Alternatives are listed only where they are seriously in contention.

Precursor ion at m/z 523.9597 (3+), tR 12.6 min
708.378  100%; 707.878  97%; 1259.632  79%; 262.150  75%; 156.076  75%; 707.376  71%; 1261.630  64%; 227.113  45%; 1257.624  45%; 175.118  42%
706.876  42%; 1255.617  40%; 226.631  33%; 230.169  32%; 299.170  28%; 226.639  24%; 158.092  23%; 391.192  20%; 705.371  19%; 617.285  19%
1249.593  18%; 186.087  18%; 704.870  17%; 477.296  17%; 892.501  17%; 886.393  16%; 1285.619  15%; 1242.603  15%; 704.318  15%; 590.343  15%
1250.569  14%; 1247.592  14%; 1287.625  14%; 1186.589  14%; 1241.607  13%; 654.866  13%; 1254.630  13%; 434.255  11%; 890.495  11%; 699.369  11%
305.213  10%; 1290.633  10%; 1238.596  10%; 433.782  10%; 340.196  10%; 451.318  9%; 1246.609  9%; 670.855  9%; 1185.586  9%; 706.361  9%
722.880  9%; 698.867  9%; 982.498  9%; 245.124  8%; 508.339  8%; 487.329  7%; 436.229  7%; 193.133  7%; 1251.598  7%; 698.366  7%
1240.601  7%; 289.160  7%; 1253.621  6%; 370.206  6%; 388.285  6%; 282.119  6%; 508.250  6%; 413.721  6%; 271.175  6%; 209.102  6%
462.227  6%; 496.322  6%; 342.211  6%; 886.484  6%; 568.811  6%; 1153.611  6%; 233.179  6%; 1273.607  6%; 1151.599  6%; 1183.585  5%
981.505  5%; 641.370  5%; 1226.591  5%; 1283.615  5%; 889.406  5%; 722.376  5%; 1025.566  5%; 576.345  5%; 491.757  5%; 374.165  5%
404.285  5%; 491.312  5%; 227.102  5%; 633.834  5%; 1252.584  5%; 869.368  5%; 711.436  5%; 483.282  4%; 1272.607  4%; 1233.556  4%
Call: [+304.2071]-EK[+304.2071]SPEESR
Reliability: 0.99
Mass error: -5.3 ppm | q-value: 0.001 | Species: Mus musculus | Stretches of unproven order: P4-E5
Peak annotations: 158.092 = y1-NH3, 175.118 = y1, 245.124 = y2-NH3, 262.150 = y2, 305.213 = intact tag, 374.165 = y3-NH3, 391.192 = y3, 433.782 = b2²⁺, 434.255 = b1, 477.296 = b3²⁺, 568.811 = y7²⁺, 590.343 = b5²⁺, 617.285 = y5, 654.866 = b6²⁺, 704.318 = y6

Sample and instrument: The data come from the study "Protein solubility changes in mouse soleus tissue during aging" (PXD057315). The analysed material came from Mus musculus. The study examines how protein solubility changes in mouse soleus muscle during aging, profiling soluble and insoluble (insolubilome) protein fractions. Samples were multiplexed with 18-plex TMT, so each run holds a mix of conditions; the runs are basic pH reverse phase fractions of one TMT mix. Tissue fractions run on short gels, in-gel trypsin digestion, 18-plex TMT labelling, basic pH reverse phase fractionation, nano C18 LC-MS/MS (90 min gradient) on Orbitrap Exploris 480, data-dependent HCD. The digest was prepared with trypsin. Measured on Orbitrap Exploris 480 (HCD).